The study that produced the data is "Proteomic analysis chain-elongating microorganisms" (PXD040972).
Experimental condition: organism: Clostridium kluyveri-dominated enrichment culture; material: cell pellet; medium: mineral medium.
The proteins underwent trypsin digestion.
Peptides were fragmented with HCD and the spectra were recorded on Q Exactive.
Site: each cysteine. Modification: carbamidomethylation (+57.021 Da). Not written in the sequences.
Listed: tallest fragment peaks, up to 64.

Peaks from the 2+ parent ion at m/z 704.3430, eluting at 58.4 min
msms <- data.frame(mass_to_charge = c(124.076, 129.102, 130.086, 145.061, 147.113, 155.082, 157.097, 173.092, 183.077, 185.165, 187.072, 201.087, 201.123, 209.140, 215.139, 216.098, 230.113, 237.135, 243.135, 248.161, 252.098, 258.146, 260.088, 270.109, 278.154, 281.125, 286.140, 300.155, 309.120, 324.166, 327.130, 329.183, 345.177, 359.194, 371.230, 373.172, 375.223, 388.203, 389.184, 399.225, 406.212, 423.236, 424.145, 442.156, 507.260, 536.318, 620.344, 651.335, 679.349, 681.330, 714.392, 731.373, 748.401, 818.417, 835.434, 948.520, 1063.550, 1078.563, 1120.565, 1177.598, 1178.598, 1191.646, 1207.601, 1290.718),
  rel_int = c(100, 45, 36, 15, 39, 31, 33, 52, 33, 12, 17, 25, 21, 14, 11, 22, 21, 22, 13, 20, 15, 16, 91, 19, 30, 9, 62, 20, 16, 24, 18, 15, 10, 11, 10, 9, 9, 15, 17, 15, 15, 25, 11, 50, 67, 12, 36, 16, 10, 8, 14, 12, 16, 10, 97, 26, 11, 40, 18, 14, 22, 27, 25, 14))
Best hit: EASGDISQITQMK, moderate, 75%
Marked peaks:
y1-H2O 129.102
y1-NH3 130.086
int SG 145.061
y1 147.113
a2 173.092
b2-H2O 183.077
b2 201.087
int IS 201.123
int IT 215.139
int SQ 216.098
int TQ 230.113
int SGD 260.088
b3-H2O 270.109
y2 278.154
int GDI 286.140
b4-H2O 327.130
int ISQ 329.183
int SGDI 373.172
y3-H2O 388.203
y3-NH3 389.184
y3 406.212
b5-H2O 442.156
y4 507.260
y5 620.344
y6-NH3 731.373
y6 748.401
y7 835.434
y8 948.520
y9 1063.550
y10 1120.565
y11 1207.601